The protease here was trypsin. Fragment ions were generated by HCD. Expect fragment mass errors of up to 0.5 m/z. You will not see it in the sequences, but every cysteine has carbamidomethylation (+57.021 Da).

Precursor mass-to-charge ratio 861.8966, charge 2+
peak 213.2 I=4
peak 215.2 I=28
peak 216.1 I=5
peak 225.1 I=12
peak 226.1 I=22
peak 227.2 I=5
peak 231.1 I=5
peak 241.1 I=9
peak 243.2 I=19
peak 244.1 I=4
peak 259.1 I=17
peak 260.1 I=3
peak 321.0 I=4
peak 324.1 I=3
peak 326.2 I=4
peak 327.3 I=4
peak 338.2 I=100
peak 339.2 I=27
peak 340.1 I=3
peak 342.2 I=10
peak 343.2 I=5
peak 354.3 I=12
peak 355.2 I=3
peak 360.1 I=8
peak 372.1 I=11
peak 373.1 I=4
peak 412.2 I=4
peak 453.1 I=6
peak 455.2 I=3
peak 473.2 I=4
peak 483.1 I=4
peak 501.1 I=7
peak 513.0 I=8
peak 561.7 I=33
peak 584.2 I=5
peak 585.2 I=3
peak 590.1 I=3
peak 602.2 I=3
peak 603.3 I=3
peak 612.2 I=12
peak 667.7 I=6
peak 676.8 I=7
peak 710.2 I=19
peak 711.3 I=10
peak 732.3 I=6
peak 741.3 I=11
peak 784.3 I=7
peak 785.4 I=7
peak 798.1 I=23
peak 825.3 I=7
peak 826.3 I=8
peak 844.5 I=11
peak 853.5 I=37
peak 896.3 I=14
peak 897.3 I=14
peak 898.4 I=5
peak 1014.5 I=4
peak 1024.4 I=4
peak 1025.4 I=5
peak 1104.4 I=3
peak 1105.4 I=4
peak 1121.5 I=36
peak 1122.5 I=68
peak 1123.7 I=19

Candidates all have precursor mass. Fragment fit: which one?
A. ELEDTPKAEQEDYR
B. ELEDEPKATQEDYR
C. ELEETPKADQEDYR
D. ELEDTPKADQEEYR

Candidate C, ELEETPKADQEDYR. Ion types: b and y; matched: 7 for A, 7 for B, 17 for C and 5 for D.

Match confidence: near certain, 99%
Marked peaks: a2 (215.2), b2-18 (225.1), b2 (243.2), y2 (338.2), b3 (372.1), b3 13C (373.1), y3 (453.1), a4 (473.2), b4-18 (483.1), b4 (501.1), y9^2 (561.7), b5-18 (584.2), b5 (602.2), y5 (710.2), y5 13C (711.3), y12^2 (741.3), y6 (825.3), y7 (896.3), b8 (898.4), y8 (1024.4), y9-17 (1104.4), y9 (1121.5)